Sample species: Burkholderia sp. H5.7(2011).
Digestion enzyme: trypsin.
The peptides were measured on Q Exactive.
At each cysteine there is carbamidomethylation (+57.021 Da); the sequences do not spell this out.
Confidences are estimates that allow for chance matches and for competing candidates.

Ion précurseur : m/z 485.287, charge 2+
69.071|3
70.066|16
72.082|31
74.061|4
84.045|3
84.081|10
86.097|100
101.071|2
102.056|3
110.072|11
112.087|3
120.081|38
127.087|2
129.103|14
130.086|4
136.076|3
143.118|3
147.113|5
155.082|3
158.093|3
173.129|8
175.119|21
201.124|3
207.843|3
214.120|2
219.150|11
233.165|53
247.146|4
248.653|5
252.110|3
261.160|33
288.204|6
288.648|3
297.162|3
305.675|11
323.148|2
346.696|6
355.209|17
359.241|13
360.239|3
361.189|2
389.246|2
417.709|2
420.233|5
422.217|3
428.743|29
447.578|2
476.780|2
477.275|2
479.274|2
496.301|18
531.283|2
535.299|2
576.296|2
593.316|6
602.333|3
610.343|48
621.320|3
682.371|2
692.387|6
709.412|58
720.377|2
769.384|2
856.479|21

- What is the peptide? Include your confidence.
  IFVNHALR (99%)

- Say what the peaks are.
  72.082	imm V
86.097	imm L/I
110.072	imm H
112.087	imm R-17
120.081	imm F
158.093	y1-17
175.119	y1
214.120	int(VN)
219.150	int(FV-28)
233.165	a2
247.146	int(FV)
248.653	y4^2
252.110	int(NH)
261.160	b2
288.204	y2
297.162	b5-18^2
305.675	y5^2
323.148	int(NHA)
346.696	y6-17^2
355.209	y6^2
359.241	y3
361.189	int(FVN)
420.233	y7-17^2
422.217	int(VNHA)
428.743	y7^2
479.274	y4-17
496.301	y4
593.316	b5-18
610.343	y5
682.371	b6
692.387	y6-17
709.412	y6
856.479	y7

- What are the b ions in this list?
  b2 and b6.

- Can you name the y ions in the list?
  y1, y2, y3, y4, y5, y6 and y7.

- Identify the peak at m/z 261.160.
  The ion b2 gives the peak at m/z 261.160; it corresponds to the first 2 residues (IF), charge 1+.